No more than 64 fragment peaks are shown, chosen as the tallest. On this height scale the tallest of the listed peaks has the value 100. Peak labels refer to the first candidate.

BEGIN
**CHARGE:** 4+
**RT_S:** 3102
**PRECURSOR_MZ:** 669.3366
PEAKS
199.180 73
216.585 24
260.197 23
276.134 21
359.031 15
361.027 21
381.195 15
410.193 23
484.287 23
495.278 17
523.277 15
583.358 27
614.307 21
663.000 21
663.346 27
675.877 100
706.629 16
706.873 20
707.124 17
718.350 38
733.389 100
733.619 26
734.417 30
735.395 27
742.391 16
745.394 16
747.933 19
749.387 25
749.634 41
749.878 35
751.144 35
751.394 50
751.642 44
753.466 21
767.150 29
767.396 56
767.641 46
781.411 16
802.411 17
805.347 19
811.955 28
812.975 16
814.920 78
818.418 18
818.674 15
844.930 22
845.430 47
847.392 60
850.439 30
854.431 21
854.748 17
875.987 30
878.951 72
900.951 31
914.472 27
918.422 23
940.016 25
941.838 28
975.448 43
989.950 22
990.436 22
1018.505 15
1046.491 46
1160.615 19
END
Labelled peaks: 260.197 is y2 +LK, 484.287 is y4 +SH, 583.358 is y5 +V, 753.466 is y7 +GI, 675.877 is y13 2+, 733.389 is y14 2+ +D, 814.920 is y15 2+ +Y, 850.439 is y16 2+ +A, 878.951 is y17 2+ +G, 914.472 is y18 2+ +A, 718.350 is b6, 847.392 is b7 +E, 918.422 is b8 +A, 975.448 is b9 +G, 1046.491 is b10 +A, 989.950 is b19 2+
Top hit: IFRDGEEAGAYDGPRTADGIVSHLK
Posterior probability: 0.99
Modifications: none
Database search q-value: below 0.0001
Residues the ladder does not order: I1-E6, G13-D18, S22-H23, L24-K25

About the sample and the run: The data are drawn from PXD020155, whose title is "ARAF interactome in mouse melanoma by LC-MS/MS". The sample was obtained from Mus musculus. Digestion was done with trypsin. Instrument = Q Exactive HF-X; fragmentation = HCD.